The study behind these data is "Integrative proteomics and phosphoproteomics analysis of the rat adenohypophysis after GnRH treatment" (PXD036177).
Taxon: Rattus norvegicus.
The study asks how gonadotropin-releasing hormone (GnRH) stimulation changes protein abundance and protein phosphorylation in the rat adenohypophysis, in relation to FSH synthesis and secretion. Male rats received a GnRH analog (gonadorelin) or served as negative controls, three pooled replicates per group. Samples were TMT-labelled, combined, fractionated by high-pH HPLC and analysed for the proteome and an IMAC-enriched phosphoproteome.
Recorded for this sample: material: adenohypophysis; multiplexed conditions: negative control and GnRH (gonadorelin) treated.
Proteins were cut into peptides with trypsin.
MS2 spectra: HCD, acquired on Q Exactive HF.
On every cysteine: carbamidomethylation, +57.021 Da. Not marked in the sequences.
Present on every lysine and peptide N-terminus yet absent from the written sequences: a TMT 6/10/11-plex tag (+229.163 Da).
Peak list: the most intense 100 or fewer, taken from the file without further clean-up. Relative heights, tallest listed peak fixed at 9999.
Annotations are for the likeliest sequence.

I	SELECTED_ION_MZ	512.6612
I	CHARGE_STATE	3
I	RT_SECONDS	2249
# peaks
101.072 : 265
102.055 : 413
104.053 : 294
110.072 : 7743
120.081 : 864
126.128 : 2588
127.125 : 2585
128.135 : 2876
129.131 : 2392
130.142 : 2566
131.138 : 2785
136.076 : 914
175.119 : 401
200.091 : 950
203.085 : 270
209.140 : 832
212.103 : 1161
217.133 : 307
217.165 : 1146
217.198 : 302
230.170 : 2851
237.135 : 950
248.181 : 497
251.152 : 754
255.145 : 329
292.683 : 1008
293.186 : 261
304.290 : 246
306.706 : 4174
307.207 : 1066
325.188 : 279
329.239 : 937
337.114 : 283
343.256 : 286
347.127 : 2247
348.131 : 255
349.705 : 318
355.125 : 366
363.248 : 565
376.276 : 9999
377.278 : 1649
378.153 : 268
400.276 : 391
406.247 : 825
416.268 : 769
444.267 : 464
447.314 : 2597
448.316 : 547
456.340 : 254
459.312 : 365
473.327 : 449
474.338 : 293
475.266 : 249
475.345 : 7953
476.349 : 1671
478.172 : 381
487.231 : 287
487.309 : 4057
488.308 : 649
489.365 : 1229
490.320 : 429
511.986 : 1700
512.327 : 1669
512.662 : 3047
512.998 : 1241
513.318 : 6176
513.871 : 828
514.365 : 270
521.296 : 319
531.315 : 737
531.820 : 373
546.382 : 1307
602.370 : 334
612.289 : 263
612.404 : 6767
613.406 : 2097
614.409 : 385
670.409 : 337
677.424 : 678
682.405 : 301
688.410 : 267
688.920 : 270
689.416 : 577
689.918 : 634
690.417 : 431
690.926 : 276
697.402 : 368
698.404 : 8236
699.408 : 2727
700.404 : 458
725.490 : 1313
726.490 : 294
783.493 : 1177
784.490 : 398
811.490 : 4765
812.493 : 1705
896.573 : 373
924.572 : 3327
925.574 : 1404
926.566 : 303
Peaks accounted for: 376.276 [y1 +K], 475.345 [y2 +V], 612.404 [y3 +H], 306.706 [y3++], 725.490 [y4 +L], 363.248 [y4++], 329.239 [b1 +V], 416.268 [b2 +S], 487.309 [b3 +A], 698.404 [b5 +PN], 811.490 [b6 +L], 924.572 [b7 +L], 531.315 [b8++ +H], 459.312 [a3], 670.409 [a5], 783.493 [a6], 896.573 [a7], 512.662 [p+++], 209.140 [int HV-CO], 212.103 [int PN], 237.135 [int HV], 251.152 [int LH], 325.188 [int PNL], 110.072 [Imm-H], 230.170 [tag ion], 126.128 [reporter], 127.125 [reporter], 128.135 [reporter], 129.131 [reporter], 130.142 [reporter], 131.138 [reporter], 307.207 [y3++ isotope], 377.278 [y1 isotope], 476.349 [y2 isotope], 488.308 [b3 isotope], 512.998 [p+++ isotope], 531.820 [b8++ isotope], 613.406 [y3 isotope], 614.409 [y3 2nd isotope], 699.408 [b5 isotope], 726.490 [y4 isotope], 784.490 [a6 isotope], 812.493 [b6 isotope], 925.574 [b7 isotope]
Top candidate: VSAPNLLHVK
Probability: 0.99
Mods: only the fixed ones
Elemental formula: C65[13C]8H124N16[15N]2O17
Calculated mass: 1534.9601 Da
Matched intensity: 73%
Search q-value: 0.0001
Order taken from the database: P4-N5